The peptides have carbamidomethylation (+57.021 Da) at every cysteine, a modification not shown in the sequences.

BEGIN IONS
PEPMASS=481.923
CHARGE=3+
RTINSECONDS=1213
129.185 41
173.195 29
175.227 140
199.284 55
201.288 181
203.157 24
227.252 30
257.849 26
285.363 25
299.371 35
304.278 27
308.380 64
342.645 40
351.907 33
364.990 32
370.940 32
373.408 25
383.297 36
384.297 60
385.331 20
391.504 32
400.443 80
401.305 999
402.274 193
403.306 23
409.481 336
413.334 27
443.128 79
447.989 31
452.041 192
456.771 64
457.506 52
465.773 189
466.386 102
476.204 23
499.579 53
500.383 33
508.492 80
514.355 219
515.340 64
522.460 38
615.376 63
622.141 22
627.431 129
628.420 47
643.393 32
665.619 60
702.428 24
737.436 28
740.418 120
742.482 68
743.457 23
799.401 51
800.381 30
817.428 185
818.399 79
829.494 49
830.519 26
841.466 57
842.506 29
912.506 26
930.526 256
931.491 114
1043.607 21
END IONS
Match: RKQSDSDLIPER [weak]
Fragment ions: nothing assigned

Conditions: Experimental condition: run type: standard. Fragmentation was done with HCD. Source: synthetic peptides.